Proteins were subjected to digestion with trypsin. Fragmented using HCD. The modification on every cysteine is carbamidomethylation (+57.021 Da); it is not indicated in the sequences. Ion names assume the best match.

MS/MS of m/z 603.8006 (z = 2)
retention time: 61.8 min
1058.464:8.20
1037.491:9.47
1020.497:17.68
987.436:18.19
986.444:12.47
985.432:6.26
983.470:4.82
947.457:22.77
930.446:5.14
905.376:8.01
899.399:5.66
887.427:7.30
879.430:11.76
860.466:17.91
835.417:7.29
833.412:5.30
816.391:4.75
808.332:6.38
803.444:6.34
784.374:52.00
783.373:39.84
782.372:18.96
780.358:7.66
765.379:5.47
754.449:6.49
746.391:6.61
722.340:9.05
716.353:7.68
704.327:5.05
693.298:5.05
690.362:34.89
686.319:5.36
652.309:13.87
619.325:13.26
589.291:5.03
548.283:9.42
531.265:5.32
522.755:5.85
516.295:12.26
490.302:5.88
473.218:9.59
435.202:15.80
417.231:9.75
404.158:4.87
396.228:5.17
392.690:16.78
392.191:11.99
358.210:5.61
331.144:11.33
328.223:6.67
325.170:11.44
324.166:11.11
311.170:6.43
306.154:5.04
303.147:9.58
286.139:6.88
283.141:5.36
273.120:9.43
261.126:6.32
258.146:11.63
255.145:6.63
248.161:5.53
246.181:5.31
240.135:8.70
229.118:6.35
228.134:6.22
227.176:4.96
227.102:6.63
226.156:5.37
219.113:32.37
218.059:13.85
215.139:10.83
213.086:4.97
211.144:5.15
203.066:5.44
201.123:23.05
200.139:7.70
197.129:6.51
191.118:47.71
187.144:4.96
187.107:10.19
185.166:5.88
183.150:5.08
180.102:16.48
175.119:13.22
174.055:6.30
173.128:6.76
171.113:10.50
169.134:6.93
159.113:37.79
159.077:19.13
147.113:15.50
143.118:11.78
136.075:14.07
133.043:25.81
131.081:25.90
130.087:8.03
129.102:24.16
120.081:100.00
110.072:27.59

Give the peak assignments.
y1 +K = 147.11 | y3 +CQ = 435.20 | y4 +I = 548.28 | y5 +A = 619.33 | y6 +A = 690.36 | y7 +I = 803.44 | y8 +G = 860.47 | y9 +C = 1020.50 | b2 +SV = 187.11 | b4 +CG = 404.16 | y1-H2O = 129.10 | y1-NH3 = 130.09 | y2-NH3 = 258.15 | a2 = 159.11 | imm(C(cam)) = 133.04

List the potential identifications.
- SVCGIAAICQK	99%

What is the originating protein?
Hexokinase-2 (HXK2, P83776, Candida albicans), residues 396 to 406.

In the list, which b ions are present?
b2 and b4.